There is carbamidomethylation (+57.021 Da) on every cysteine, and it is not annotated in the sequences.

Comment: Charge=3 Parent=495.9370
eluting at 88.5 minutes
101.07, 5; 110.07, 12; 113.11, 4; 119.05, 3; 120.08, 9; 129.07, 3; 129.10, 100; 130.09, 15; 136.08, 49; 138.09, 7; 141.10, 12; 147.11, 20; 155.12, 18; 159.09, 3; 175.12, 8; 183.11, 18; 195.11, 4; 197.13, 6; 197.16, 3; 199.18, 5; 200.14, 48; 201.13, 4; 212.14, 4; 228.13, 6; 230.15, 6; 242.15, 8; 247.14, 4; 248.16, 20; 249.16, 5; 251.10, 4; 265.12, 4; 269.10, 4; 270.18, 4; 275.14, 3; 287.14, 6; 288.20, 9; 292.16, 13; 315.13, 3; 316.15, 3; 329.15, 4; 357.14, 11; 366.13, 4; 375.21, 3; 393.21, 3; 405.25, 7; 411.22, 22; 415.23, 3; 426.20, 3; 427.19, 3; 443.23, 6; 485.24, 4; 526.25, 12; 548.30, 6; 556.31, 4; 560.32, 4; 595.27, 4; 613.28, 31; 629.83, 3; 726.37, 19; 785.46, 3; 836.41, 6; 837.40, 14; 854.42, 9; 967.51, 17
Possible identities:
  NLYKIQLSDYTK - 99%
Modifications: none | Theoretical neutral mass: 1484.7875 Da | Mass error: +1.1 ppm | Backbone bonds with an ion: 10 of 11 | Species: Homo sapiens | Neutral mass: 1484.789 Da | Residues the ladder does not order: N1-L2
Labelled peaks:
y1	147.11
y2	248.16
y3	411.22
y4	526.25
y5	613.28
y6	726.37
y7	854.42
y8	967.51
y9++	548.30
y10++	629.83
b2	228.13
y1-H2O	129.10
y1-NH3	130.09
y2-H2O	230.15
y3-H2O	393.21
y5-H2O	595.27
y7-H2O	836.41
y7-NH3	837.40
a2	200.14
int. IQ	242.15
int. YT	265.12
int. YK	292.16
int. LSD	316.15
int. SDY	366.13
int. LYK	405.25
Imm-Q	101.07
Imm-Y	136.08

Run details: Sample: Homo sapiens. Sample details: material: primary fibroblasts; treatment: untreated control; extract: cytoplasmic fraction; method: LC-MS/MS data-dependent, Q Exactive, label-free. Enzyme: trypsin. Ion dissociation was performed by HCD.